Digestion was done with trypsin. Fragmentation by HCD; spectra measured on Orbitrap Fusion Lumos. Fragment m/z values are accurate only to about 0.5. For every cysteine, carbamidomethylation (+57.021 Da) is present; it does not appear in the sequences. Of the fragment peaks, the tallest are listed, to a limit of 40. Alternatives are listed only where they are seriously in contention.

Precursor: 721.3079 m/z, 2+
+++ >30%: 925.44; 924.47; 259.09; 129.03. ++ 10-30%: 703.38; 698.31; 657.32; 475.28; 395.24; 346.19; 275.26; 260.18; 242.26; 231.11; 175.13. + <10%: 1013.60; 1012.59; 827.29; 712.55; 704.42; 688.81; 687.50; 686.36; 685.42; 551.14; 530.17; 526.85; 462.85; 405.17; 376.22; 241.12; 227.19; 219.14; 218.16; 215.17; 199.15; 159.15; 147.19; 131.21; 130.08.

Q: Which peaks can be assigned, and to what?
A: y1 +R = 175.13 | y3 +YG = 395.24 | y6 +MGD = 698.31 | y7 +E = 827.29 | y8 +P = 924.47 | y8 2+ = 462.85 | y9 2+ +K = 526.85 | b2 +EE = 259.09 | y2-NH3 = 215.17 | y7-H2O 2+ = 405.17 | b2-H2O = 241.12 | a2 = 231.11 | parent-H2O 2+ = 712.55 | y8 isotope = 925.44

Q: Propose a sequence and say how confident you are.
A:
  EEMKPEMGDYGR	99%

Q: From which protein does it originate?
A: Uncharacterized oxidoreductase YhhX (yhhX, P46853), residues 289 to 300.

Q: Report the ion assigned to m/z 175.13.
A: The m/z 175.13 peak is y1, meaning the last residue (R), charge 1+.

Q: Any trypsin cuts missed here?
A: No missed sites.

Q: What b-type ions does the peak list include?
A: b2.